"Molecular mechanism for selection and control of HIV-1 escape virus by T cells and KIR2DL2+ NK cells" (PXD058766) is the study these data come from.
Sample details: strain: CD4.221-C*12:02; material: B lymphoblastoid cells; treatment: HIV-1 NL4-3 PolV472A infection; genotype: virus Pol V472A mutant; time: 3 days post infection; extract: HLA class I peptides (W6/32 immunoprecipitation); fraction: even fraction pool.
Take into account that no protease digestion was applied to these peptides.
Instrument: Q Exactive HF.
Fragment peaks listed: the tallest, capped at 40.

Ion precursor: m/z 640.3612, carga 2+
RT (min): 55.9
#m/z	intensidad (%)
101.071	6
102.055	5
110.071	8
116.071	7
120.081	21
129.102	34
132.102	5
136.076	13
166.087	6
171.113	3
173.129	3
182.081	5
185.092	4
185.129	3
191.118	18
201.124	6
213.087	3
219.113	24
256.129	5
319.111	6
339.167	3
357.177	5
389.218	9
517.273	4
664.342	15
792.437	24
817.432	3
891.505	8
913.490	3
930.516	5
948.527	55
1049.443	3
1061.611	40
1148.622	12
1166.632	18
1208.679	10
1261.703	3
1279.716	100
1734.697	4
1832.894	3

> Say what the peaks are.
132.102 is y1 +L; 517.273 is y4 +RND; 664.342 is y5 +F; 792.437 is y6 +K; 891.505 is y7 +V; 948.527 is y8 +G; 1061.611 is y9 +I; 1208.679 is y10 +F; 219.113 is b2 +AF; 389.218 is b4 +IG; 1148.622 is b10; 930.516 is y8-H2O; 191.118 is a2; 1279.716 is precursor; 171.113 is int IG; 120.081 is immonium F

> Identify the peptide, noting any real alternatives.
AFIGVKFRNDL 0.99

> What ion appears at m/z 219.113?
Assignment for m/z 219.113: b2, i.e. the first 2 residues (AF), charge 1+.

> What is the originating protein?
C-C chemokine receptor type 7 (CCR7, P32248, Homo sapiens), residues 327 to 337.